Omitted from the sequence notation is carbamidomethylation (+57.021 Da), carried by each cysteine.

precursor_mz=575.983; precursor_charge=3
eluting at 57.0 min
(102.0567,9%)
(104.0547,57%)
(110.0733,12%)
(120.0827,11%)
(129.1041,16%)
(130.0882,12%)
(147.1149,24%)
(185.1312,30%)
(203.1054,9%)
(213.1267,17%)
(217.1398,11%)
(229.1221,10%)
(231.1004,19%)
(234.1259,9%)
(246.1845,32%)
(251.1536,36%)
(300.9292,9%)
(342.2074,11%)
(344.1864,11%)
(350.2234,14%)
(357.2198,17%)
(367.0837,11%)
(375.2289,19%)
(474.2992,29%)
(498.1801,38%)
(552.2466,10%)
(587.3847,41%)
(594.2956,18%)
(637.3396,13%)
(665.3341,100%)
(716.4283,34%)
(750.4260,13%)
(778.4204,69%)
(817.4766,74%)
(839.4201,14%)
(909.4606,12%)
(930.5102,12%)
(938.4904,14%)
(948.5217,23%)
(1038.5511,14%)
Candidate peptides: {"LHVDEALMTELVEVK": 0.99}
PTMs: none | Theoretical neutral mass: 1724.9019 Da | Intensity explained: 83% | Bonds covered: 12 of 14 | Protein: Signal recognition particle protein (ffh, A0A1D2K7G6) | Organism: Brochothrix thermosphacta | Order not shown by the fragments: L1-H2, D4-E5
What each peak is: 102.06 = imm E; 104.05 = imm M; 110.07 = imm H; 129.10 = y1-H2O+; 130.09 = y1-NH3+; 147.11 = y1+; 185.13 = internal-AL; 203.11 = internal-TE-CO; 229.12 = internal-VE; 231.10 = internal-TE; 246.18 = y2+; 251.15 = b2+; 342.21 = internal-ELV; 344.19 = internal-TEL; 350.22 = b3+; 357.22 = y3-H2O+; 375.23 = y3+; 474.30 = y4+; 587.38 = y5+; 594.30 = b5+; 637.34 = a6+; 665.33 = b6+; 716.43 = y6+; 750.43 = a7+; 778.42 = b7+; 817.48 = y7+; 909.46 = b8+; 930.51 = y8-H2O+; 948.52 = y8+

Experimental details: The sample: material: bacterial cells; medium: meat simulation medium; time: exponential growth phase. Protease used: trypsin. The spectra come from Q Exactive HF-X, and fragmentation was by HCD.